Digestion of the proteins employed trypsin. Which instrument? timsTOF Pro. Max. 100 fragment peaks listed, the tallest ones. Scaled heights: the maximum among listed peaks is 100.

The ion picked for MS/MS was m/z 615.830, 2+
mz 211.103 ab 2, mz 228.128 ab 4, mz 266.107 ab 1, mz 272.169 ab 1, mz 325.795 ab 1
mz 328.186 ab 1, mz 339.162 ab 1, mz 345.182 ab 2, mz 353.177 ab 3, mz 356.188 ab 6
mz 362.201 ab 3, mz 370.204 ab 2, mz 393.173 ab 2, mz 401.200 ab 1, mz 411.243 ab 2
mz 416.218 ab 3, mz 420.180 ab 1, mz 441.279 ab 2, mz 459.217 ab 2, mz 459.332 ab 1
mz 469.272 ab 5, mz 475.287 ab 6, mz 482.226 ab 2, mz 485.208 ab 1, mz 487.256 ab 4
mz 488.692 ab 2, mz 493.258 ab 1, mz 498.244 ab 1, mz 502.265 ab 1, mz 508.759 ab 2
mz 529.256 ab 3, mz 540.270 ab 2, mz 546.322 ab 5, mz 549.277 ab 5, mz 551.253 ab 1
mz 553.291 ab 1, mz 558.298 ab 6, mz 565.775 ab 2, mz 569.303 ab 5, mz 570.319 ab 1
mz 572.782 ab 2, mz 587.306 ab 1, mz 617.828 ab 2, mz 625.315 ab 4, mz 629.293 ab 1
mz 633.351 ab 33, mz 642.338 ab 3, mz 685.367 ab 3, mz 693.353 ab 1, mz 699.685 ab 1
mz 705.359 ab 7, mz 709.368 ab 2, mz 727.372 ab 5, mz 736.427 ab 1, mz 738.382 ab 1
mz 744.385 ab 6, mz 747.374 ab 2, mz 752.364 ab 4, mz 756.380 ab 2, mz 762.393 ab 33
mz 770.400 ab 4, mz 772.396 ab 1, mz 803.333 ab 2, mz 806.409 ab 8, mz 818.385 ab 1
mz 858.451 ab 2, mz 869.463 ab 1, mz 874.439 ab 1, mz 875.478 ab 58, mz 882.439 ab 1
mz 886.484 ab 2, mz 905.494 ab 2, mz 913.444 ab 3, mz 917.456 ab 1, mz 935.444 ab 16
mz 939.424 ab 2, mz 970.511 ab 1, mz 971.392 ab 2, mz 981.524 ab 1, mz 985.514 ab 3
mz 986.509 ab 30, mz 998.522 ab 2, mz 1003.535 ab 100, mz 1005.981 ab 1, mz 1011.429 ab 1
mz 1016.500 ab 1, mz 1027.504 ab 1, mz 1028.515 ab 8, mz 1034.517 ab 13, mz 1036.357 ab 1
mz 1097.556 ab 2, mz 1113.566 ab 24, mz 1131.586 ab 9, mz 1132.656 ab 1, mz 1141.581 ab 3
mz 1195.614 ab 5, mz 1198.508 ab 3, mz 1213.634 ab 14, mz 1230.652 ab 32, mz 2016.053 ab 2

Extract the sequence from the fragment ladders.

The 2+ precursor at m/z 615.830 corresponds to a neutral mass of 1229.645 Da.

In the y series, reading runs from the C-terminus and begins at water plus a proton (19.018):
y? 362.201: +343.183 = residues left unassigned
y? 475.287: +113.086 = L/I
y? 546.322: +71.035 = A
y? 633.351: +87.029 = S
y? 762.393: +129.042 = E
y? 875.478: +113.085 = L/I
y? 1003.535: +128.057 = Q
y? 1131.586: +128.051 = Q
The gap from the last y ion to the whole peptide (MH+) is 99.07, which corresponds to V

b ladder, read from the N-terminal end, beginning with a proton (1.007):
b2 228.128: +227.121 = a gap consistent with A + R, or L/I + N, or Q + V
b3 356.188: +128.060 = Q
b4 469.272: +113.084 = L/I
b? 756.380: +287.108 = a gap consistent with T + W
b? 869.463: +113.083 = L/I
From the last b ion up to MH+ less water: 343.18 = residues left unassigned

What the steps support is VQQLESAL<gap 343.183>; they leave the rest open. Each L may be isoleucine.

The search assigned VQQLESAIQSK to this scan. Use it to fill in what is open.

The gap of 343.183 is QSK, calculated 343.186.
Its calculated mass is 1229.662 Da, and the precursor gives 1229.645.

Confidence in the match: 0.99
Fragment assignments:
y3	362.201
y4	475.287
y5	546.322
y6	633.351
y7	762.393
y8	875.478
y9	1003.535
y9^2+	502.265
y10	1131.586
b2	228.128
b3	356.188
b4	469.272
b7	756.380
b8	869.463
y7-18	744.385
y8-17	858.451
y9-18	985.514
y9-17	986.509
y9-18^2+	493.258
y10-18	1113.566
b2-17	211.103
b3-17	339.162
b7-18	738.382
a4	441.279
precursor	1230.652
int(QQL)	370.204
int(LESA)	401.200